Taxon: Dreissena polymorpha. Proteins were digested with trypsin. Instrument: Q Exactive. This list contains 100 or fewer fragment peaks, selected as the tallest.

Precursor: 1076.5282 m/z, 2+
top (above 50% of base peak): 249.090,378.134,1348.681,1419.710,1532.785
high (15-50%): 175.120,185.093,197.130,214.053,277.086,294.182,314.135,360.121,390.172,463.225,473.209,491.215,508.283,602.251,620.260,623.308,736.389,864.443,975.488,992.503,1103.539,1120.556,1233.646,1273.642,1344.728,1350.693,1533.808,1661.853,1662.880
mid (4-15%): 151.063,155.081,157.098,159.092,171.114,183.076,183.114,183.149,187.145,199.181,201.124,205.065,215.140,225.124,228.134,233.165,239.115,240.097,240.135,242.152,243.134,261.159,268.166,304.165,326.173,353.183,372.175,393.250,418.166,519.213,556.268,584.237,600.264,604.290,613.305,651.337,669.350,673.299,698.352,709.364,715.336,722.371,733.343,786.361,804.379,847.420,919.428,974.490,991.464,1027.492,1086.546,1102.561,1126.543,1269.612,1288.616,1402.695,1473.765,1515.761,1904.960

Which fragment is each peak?
185.093 b2-CH4SO, 215.140 int. EL-CO, 225.124 int. EL-H2O, 242.152 int. LQ, 243.134 int. EL, 249.090 b2, 277.086 int. M[Oxidation]E, 294.182 y2, 314.135 b3-CH4SO, 360.121 b3-H2O, 372.175 int. ELE, 378.134 b3, 390.172 int. M[Oxidation]EL, 393.250 y3, 463.225 a4, 473.209 b4-H2O, 491.215 b4, 508.283 y4, 519.213 int. M[Oxidation]ELE, 602.251 b5-H2O, 620.260 b5, 623.308 y5, 669.350 b6-CH4SO, 715.336 b6-H2O, 733.343 b6, 736.389 y6, 786.361 b7-H2O, 804.379 b7, 847.420 y7-NH3, 864.443 y7, 974.490 y8-H2O, 975.488 y8-NH3, 992.503 y8, 1102.561 y9-H2O, 1103.539 y9-NH3, 1120.556 y9, 1233.646 y10, 1288.616 b11, 1348.681 y11, 1402.695 y12-NH3, 1419.710 y12, 1515.761 y13-NH3, 1532.785 y13, 1661.853 y14

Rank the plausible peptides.
TM[Oxidation]ELELADLQQQLDDVFK
Estimated probability: 99%

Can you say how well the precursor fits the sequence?
Referenced to the computed m/z of 1076.5276, the error is +0.6 ppm.

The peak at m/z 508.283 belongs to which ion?
m/z 508.283 is y4: the last 4 residues (DVFK), charge 1+.

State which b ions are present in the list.
b2, b3, b4, b5, b6, b7 and b11.

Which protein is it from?
Myosin motor domain-containing protein (DPMN_000729, A0A9D4MHX9), residues 2002 to 2019.